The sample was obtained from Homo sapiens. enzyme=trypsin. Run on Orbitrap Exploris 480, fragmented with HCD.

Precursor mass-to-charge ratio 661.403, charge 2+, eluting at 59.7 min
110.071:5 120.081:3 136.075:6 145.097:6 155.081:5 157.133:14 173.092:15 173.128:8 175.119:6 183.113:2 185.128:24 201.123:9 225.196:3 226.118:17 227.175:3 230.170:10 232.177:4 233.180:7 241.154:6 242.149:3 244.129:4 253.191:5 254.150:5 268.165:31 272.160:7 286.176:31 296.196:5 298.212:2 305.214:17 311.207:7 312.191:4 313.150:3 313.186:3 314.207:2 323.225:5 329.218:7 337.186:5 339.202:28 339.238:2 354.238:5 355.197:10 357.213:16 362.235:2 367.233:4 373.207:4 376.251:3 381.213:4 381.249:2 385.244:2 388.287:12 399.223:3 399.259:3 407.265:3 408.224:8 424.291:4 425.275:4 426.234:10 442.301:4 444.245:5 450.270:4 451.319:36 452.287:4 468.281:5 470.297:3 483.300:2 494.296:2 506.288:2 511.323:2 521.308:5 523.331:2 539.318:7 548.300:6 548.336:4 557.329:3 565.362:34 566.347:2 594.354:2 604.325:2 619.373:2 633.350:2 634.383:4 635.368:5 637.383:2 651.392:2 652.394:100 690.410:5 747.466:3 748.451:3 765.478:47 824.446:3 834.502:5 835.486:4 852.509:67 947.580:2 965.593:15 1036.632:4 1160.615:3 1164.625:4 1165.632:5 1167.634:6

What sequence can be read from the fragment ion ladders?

The precursor's neutral mass is 1320.791 Da, given m/z 661.403 and charge 2+.

Reading the y ions from the C-terminus, with water plus a proton (19.018) as the start:
y1 451.319: +432.301 = K(+304.21)
y2 565.362: +114.043 = N
y3 652.394: +87.032 = S
y4 765.478: +113.084 = L/I
y5 852.509: +87.031 = S
y6 965.593: +113.084 = L/I
y7 1036.632: +71.039 = A
MH+ exceeds the last y ion by 285.17, corresponding to a gap that could be V + W

b series, N-terminal residue first, counted from a proton (1.007):
b2 185.128: +184.121 = a gap that could be A + L/I
b3 286.176: +101.048 = T
b4 357.213: +71.037 = A
b5 470.297: +113.084 = L/I
b6 557.329: +87.032 = S

Sequence with mass gaps: [184.121 Da]TALSLSNK(+304.21). Leu and Ile weigh the same, so both are written L.

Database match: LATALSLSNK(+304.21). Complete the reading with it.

184.121: LA, 184.121 by calculation
Whole peptide: calculated 1320.794 Da, measured 1320.791.

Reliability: 99%
Assigned peaks: {"451.319": "y1", "565.362": "y2", "652.394": "y3", "765.478": "y4", "852.509": "y5", "965.593": "y6", "483.300": "y6 2+", "1036.632": "y7", "185.128": "b2", "286.176": "b3", "357.213": "b4", "470.297": "b5", "557.329": "b6", "548.336": "y2-NH3", "634.383": "y3-H2O", "635.368": "y3-NH3", "747.466": "y4-H2O", "748.451": "y4-NH3", "834.502": "y5-H2O", "835.486": "y5-NH3", "947.580": "y6-H2O", "268.165": "b3-H2O", "339.202": "b4-H2O", "452.287": "b5-H2O", "539.318": "b6-H2O", "157.133": "a2", "329.218": "a4", "442.301": "a5", "145.097": "int(AT-CO)", "155.081": "int(AT-H2O)", "173.092": "int(AT)", "173.128": "int(LS-CO)", "183.113": "int(LS-H2O)", "201.123": "int(LS)", "226.118": "int(ATA-H2O)", "244.129": "int(ATA)", "254.150": "int(ALS-H2O)", "272.160": "int(ALS)", "296.196": "int(LSL-H2O)", "314.207": "int(LSL)", "373.207": "int(TALS)", "385.244": "int(ALSL)", "305.214": "intact tag"}